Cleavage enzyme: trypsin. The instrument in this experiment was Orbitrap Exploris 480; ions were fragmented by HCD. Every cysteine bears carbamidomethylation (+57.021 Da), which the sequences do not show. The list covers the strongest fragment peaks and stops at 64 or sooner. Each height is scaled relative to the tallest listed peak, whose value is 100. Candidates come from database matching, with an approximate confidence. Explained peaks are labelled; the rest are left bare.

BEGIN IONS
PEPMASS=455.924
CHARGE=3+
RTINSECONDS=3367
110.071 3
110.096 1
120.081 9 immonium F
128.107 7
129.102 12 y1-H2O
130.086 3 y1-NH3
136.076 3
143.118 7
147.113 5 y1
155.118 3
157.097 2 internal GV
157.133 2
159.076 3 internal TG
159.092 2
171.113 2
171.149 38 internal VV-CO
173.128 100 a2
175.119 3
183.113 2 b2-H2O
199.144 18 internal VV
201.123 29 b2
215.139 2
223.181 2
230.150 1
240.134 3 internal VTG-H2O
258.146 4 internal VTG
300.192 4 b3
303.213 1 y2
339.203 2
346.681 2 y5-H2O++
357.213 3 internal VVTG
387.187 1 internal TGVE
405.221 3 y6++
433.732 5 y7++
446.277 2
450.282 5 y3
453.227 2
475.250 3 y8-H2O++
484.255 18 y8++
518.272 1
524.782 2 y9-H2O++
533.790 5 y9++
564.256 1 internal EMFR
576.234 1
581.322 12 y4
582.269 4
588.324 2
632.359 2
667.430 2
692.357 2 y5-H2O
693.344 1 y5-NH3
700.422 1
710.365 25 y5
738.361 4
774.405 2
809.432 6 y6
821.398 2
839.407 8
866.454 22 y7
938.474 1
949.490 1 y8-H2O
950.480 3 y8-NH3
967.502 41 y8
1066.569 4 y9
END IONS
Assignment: TVVVTGVEMFRK
Reliability: 0.99
Calculated monoisotopic mass: 1364.7486 Da; Matched intensity: 84%; Measured neutral mass: 1364.750 Da; Order not fixed by the main ion series: T1-V2